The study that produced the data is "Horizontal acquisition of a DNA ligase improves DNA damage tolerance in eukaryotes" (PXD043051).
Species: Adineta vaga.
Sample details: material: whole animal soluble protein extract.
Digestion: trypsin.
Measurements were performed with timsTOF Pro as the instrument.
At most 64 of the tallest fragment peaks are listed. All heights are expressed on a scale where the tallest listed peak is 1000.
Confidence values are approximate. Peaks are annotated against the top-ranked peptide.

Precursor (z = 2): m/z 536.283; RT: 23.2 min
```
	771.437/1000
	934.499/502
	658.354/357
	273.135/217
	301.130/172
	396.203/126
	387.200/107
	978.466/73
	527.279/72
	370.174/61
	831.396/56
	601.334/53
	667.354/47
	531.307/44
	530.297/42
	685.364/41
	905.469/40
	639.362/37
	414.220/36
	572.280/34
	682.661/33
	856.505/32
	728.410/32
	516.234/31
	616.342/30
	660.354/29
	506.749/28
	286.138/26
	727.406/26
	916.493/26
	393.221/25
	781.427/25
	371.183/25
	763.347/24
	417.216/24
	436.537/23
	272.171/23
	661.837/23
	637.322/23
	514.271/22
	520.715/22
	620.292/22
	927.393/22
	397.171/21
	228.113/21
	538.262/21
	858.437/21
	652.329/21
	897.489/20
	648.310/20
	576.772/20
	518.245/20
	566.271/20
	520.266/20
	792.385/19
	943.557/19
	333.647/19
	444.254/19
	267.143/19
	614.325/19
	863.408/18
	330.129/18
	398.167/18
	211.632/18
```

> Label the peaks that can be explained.
mz,ion
387.20,y3 +PDR
601.33,y5 +TI
658.35,y6 +G
771.44,y7 +L
934.50,y8 +Y
301.13,b2 +HY
414.22,b3 +L
572.28,b5 +GT
685.36,b6 +I
370.17,y3-NH3
916.49,y8-H2O
396.20,b3-H2O
667.35,b6-H2O
273.14,a2
527.28,prec-H2O(2+)

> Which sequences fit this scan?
{"HYLGTIPDR": "99%"}

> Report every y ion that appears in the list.
y3, y5, y6, y7 and y8.

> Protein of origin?
SMB domain-containing protein (EDS130_LOCUS4031, A0A813RMU5, Adineta ricciae), residues 201 to 209; number of other genes with the same peptide: 2.

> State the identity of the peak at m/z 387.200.
m/z 387.200 is due to y3, that is, the last 3 residues (PDR), charge 1+.